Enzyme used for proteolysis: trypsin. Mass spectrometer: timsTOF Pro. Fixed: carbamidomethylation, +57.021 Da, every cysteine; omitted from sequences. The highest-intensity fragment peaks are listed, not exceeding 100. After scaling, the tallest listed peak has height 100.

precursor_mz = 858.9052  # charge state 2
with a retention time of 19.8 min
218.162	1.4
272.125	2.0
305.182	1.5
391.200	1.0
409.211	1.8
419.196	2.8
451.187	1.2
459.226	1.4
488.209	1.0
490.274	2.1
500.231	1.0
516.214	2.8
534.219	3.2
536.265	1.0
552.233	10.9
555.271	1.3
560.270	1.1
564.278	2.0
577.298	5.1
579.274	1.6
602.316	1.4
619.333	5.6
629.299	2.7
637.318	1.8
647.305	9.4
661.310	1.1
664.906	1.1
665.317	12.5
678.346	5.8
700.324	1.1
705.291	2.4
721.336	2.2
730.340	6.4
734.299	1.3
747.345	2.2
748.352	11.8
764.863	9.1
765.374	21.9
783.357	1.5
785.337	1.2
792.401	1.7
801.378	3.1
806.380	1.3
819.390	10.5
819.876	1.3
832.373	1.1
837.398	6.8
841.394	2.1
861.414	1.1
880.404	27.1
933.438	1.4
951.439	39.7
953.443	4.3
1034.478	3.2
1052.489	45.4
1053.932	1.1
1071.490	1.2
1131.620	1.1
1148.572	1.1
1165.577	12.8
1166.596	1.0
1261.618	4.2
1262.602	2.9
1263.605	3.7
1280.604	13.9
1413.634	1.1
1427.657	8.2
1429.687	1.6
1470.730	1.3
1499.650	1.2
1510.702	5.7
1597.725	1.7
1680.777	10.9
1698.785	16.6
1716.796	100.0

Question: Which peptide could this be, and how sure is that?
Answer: TSTFDLTADSTSNASAK (confidence 0.99)

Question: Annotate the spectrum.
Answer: [(1716.796, "prec"), (1052.489, "y(11)"), (951.439, "y(10)"), (880.404, "y(9)"), (765.374, "y(8)"), (1280.604, "y(13)"), (1165.577, "y(12)"), (665.317, "b(6)"), (748.352, "b(7)-18"), (552.233, "b(5)"), (819.390, "b(8)-18"), (647.305, "b(6)-18"), (764.863, "y(15)(2+)"), (1427.657, "y(14)"), (837.398, "b(8)"), (678.346, "y(7)"), (1510.702, "y(15)-18"), (577.298, "y(6)"), (1263.605, "y(13)-18 M+1"), (534.219, "b(5)-18"), (1034.478, "y(11)-18"), (1262.602, "y(13)-18"), (419.196, "b(4)-18"), (272.125, "b(3)-18"), (637.318, "a(6)"), (1597.725, "y(16)-18"), (305.182, "y(3)"), (933.438, "y(10)-18"), (451.187, "STFD internal"), (1499.650, "b(15)"), (560.270, "y(6)-17"), (661.310, "y(7)-17")]

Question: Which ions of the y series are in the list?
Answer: y3, y6, y7, y8, y9, y10, y11, y12, y13, y14 and y15.

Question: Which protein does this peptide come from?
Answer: Uncharacterized protein (L916_15141, W2IDC4), residues 4481 to 4497 (other genes whose proteins hold it: 4).

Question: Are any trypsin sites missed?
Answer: No, none.